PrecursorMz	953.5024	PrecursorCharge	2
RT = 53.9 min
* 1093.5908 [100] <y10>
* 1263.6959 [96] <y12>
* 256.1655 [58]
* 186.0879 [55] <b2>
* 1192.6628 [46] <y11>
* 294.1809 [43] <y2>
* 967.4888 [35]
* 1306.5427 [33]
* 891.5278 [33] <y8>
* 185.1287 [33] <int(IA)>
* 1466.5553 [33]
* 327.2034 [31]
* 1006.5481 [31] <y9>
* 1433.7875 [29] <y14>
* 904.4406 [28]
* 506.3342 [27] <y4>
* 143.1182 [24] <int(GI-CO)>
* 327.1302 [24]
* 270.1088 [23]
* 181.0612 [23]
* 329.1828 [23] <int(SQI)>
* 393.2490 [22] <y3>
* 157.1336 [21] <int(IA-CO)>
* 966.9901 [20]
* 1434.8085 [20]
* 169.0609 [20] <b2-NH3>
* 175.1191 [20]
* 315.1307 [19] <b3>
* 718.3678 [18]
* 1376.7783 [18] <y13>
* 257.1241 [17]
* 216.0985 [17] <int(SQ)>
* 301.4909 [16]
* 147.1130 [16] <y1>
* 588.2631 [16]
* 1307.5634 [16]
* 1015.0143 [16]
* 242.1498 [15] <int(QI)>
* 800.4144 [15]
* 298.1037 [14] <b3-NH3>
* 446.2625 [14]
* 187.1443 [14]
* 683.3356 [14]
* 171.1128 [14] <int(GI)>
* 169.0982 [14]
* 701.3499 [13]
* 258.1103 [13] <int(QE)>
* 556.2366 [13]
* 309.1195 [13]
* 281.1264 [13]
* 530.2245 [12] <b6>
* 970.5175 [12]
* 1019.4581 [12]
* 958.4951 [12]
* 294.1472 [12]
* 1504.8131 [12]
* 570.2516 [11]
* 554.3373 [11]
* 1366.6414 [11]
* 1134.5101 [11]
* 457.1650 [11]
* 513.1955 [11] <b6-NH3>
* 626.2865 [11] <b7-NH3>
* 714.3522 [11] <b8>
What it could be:
- GQESAGIAVSN[Deamidated]GSQILVFK [0.99]
Mods: deamidation on N11 | Formula: C83H136N22O29 | Error: +3.1 ppm | Intensity explained: 53% | Backbone bonds with an ion: 13 of 18 | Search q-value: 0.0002 | Source protein: Amidophosphoribosyltransferase (purF, A0ABY6IAY2) | Residues: 50-68 | Organism: Streptomyces peucetius | Precursor neutral mass: 1904.990 Da | Order not fixed by the main ion series: G1-Q2, S4-A5, G12-I15

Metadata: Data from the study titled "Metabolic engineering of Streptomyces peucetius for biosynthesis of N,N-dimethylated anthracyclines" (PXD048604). The sample is from Streptomyces peucetius subsp. caesius. Cleavage enzyme: trypsin. The mass spectrometer used was Q Exactive HF, with HCD as the fragmentation method.